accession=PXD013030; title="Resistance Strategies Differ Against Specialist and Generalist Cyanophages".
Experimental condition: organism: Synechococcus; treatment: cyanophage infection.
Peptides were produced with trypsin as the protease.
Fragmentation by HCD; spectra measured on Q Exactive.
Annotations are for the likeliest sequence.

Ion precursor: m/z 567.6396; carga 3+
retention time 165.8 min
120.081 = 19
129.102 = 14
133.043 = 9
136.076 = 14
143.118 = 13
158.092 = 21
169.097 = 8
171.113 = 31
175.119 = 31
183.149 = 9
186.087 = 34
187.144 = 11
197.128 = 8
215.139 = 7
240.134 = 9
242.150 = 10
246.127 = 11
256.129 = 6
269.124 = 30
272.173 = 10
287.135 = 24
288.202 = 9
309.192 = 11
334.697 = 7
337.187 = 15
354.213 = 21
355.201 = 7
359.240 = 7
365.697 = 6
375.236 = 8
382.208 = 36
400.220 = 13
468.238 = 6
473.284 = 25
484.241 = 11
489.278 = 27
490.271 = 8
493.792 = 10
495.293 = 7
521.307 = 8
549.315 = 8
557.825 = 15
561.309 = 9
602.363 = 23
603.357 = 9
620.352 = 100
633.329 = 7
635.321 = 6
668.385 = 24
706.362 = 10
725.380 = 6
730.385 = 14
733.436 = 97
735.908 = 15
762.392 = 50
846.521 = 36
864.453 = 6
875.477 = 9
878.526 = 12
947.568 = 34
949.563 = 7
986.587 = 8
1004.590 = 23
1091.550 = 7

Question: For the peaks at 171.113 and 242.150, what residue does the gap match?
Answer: Subtraction gives 71.037, which matches the residue mass of alanine (A) (71.037).

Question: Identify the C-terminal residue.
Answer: Arginine [R].

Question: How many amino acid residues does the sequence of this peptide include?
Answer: 16 amino acid residues.

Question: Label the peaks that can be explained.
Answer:
133.043,Imm-C(cam)
143.118,a2
158.092,y1-NH3
171.113,b2
175.119,y1
240.134,int AAP
242.150,b3
256.129,int PAS
288.202,y2
375.236,y3
484.241,int PASLD
489.278,y4
602.363,y5
725.380,b8
730.385,y13^2
762.392,y6
875.477,y7
1091.550,y9

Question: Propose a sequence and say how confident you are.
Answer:
  VAAPASLDTLC[+57.0215]INSIR	99%

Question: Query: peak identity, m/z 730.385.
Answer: The peak at m/z 730.385 is y13^2: the last 13 residues (PASLDTLCINSIR), charge 2+.